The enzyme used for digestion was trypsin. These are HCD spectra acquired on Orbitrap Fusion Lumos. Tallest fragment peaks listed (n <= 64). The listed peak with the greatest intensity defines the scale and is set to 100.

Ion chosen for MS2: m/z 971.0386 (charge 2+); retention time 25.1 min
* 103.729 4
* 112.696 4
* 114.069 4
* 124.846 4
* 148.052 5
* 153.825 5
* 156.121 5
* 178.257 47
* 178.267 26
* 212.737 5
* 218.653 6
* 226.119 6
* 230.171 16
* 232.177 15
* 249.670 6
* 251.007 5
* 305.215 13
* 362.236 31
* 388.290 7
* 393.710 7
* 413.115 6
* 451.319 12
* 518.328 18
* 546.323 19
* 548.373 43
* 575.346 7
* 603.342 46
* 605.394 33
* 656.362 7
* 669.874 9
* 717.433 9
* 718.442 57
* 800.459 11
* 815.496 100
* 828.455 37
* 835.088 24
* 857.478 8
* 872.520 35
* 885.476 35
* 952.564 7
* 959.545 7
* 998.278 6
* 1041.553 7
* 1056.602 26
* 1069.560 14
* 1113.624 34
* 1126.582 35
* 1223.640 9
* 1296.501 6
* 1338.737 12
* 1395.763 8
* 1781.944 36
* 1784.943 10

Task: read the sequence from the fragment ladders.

The precursor appears at m/z 971.0386 with charge 2+; its neutral mass is 1940.063 Da.

y ladder from the C-terminus, baseline water + proton = 19.018:
y1 451.319: +432.301 = K(+304.21)
y2 548.373: +97.054 = P
y3 605.394: +57.021 = G
y4 718.442: +113.048 = P(+15.99)
y5 815.496: +97.054 = P
y6 872.520: +57.024 = G
y7 959.545: +87.025 = S
y8 1056.602: +97.057 = P
y9 1113.624: +57.022 = G
y11 1338.737: +225.113 = maybe P + Q; order not shown
y12 1395.763: +57.026 = G
MH+ minus the last y ion: 545.31 = an unassigned stretch

From the N-terminus, the b series, with one proton (1.007) as its origin:
b1 362.236: +361.229 = G with the terminal +304.21
b3 546.323: +184.087 = maybe P + S; order not shown
b4 603.342: +57.019 = G
b6 828.455: +225.113 = maybe P + Q; order not shown
b7 885.476: +57.021 = G
b9 1069.560: +184.084 = maybe P + S; order not shown
b10 1126.582: +57.022 = G
b11 1223.640: +97.058 = P

Sequence with mass gaps: [+304.2071]-G(184.087 Da)G(225.113 Da)GPSGPP[+15.9949]GPK[+304.2071].

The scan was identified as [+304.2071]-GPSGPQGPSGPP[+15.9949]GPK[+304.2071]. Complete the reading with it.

PS weighs 184.085, for the gap of 184.087.
PQ weighs 225.111, for the gap of 225.113.
Total: 1940.061 Da calculated, 1940.063 Da from the precursor.

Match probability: 0.90
Fragment ions:
mz,ion
226.119,internal PQ
305.215,tag ion
362.236,b1
451.319,y1
518.328,a3
546.323,b3
548.373,y2
575.346,a4
603.342,b4
605.394,y3
669.874,y11^2
718.442,y4
800.459,a6
815.496,y5
828.455,b6
857.478,a7
872.520,y6
885.476,b7
959.545,y7
1056.602,y8
1069.560,b9
1113.624,y9
1126.582,b10
1223.640,b11
1338.737,y11
1395.763,y12